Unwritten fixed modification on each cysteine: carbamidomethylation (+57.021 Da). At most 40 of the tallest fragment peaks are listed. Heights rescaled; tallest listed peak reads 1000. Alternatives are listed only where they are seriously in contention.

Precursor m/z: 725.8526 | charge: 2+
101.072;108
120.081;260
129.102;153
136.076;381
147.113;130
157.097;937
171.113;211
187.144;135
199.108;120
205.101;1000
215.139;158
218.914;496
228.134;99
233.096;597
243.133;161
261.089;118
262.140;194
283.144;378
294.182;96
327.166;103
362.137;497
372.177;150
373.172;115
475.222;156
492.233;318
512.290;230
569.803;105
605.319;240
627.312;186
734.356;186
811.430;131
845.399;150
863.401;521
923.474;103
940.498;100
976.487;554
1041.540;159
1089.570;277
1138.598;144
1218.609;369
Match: TMELIEELTEDK [0.99]
PTMs: none | Elemental formula: C61H103N13O25S | Calculated mass: 1449.6909 Da | Precursor mass error: -0.2 ppm | Bonds covered: 9 of 11 | From protein: Heat shock protein 83 (Hsp83, P02828) | Position in protein: 405-416 | Stretches of unproven order: T1-M2, T9-E10
Fragment annotation:
147.113: y1
262.140: y2
492.233: y4
605.319: y5
734.356: y6
863.401: y7
976.487: y8
1089.570: y9
1218.609: y10
233.096: b2
362.137: b3
475.222: b4
129.102: y1-H2O
373.172: y3-H2O
845.399: y7-H2O
205.101: a2
187.144: internal LT-CO
215.139: internal LT
243.133: internal EL
261.089: internal ME
372.177: internal IEE

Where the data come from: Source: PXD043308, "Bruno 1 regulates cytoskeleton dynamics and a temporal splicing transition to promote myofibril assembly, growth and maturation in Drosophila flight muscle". Species sampled: Drosophila melanogaster. Cleaved with trypsin. Instrument: Q Exactive HF; fragmentation: HCD.